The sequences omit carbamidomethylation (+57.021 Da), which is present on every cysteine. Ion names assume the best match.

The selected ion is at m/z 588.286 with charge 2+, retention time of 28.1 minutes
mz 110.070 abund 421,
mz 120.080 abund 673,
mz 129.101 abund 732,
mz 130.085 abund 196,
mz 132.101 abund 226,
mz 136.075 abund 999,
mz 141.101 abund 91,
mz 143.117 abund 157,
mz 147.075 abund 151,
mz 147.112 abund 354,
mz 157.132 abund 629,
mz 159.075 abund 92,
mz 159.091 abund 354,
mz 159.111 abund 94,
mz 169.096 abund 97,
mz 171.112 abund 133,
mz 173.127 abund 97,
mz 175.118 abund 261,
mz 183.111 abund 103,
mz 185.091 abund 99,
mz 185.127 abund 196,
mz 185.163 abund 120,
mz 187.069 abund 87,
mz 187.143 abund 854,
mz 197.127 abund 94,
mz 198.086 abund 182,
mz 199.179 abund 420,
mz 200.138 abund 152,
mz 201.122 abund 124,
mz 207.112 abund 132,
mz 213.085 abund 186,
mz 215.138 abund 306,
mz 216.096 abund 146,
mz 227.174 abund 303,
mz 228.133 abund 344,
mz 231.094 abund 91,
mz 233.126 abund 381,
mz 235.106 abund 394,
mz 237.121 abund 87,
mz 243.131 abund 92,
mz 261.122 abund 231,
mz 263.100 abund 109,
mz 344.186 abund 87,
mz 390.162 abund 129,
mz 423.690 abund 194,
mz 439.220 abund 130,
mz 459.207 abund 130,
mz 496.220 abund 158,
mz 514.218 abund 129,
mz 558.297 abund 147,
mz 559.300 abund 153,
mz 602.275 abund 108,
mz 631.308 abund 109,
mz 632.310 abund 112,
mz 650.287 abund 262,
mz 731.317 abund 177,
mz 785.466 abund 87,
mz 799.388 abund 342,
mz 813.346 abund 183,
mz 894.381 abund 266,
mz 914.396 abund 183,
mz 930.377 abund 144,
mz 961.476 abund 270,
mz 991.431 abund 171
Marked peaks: {"y1": 147.112, "y3": 439.220, "y4": 602.275, "y5": 731.317, "y6": 894.381, "y7": 991.431, "y7²⁺": 496.220, "b2": 185.127, "y1-H2O": 129.101, "y1-NH3": 130.085, "a2": 157.132, "int PYE": 390.162, "Imm-Y": 136.075}
Best match: AIPYEYYEK 95%
Mods: none | Formula: C57H78N10O17 | Theoretical neutral mass: 1174.5546 Da | Intensity explained: 29% | Termini: one end was not made by the enzyme | Order not shown by the fragments: A1-I2, Y7-E8

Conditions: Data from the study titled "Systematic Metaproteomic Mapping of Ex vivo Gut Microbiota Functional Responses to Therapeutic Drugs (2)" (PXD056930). Conditions of this sample: organism: human gut metagenome; material: feces (ex vivo cultured gut microbiota). Proteins were cut into peptides with trypsin. Acquisition details: instrument Orbitrap Exploris 480, fragmentation HCD.